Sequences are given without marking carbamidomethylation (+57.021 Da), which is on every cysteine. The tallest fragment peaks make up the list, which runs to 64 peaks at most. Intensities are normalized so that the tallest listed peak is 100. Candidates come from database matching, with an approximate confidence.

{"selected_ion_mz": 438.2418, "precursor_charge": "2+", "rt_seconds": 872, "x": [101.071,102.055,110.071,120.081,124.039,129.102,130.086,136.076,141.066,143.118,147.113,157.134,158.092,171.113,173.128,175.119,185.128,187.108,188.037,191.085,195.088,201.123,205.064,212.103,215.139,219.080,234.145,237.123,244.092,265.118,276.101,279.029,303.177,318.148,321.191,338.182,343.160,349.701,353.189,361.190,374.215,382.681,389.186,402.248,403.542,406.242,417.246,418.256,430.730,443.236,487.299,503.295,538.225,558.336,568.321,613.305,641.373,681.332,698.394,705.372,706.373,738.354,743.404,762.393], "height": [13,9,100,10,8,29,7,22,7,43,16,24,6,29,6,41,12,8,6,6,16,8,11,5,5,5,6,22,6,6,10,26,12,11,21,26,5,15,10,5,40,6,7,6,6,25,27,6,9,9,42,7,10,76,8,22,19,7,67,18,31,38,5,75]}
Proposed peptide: IGM(ox)ALAQR 99%
Monoisotopic mass: 874.4695 Da; Mass error: -0.5 ppm; Matched intensity: 48%; Precursor neutral mass: 874.469 Da; Order not shown by the fragments: none
Interpreted peaks: Q immonium = 101.07, a2 = 143.12, y1-NH3 = 158.09, b2 = 171.11, y1 = 175.12, internal-GM(ox)A = 276.10, y2 = 303.18, b3 = 318.15, y6-CH4SO++ = 321.19, y6++ = 353.19, a4 = 361.19, y3 = 374.22, b4 = 389.19, parent-CH4SO++ = 406.24, y4 = 487.30, y5 = 558.34, y6-CH4SO = 641.37, y7-CH4SO = 698.39, y6 = 705.37, y7 = 762.39

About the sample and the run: Protein digestion was performed with trypsin. How were the spectra acquired? On Orbitrap Exploris 480, using HCD.